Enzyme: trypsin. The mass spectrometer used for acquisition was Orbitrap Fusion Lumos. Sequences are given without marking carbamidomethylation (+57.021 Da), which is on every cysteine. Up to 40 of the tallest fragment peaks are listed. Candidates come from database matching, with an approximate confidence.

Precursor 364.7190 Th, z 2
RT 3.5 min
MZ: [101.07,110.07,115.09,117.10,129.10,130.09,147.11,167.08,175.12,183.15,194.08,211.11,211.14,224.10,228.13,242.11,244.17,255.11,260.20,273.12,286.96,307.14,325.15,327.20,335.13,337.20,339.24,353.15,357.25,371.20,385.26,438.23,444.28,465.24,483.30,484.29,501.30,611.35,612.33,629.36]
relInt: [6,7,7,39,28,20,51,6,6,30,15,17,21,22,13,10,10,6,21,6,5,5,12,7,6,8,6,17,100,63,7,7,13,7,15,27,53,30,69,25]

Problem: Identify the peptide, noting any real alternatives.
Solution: VQGSPLK
Confidence: 99%

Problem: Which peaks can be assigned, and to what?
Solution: 101.07 (Q immonium), 129.10 (y1-H2O), 130.09 (y1-NH3), 147.11 (y1), 183.15 (int. PL-CO), 211.11 (b2-NH3), 211.14 (int. PL), 224.10 (int. GSP-H2O), 228.13 (b2), 242.11 (int. GSP), 255.11 (int. QGS-H2O), 260.20 (y2), 273.12 (int. QGS), 339.24 (y3-H2O), 357.25 (y3), 444.28 (y4), 483.30 (y5-H2O), 501.30 (y5), 611.35 (y6-H2O), 612.33 (y6-NH3), 629.36 (y6)

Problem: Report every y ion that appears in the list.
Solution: y1, y2, y3, y4, y5 and y6.

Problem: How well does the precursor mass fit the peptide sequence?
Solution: The calculated m/z comes out at 364.7187, for an error of +0.8 ppm.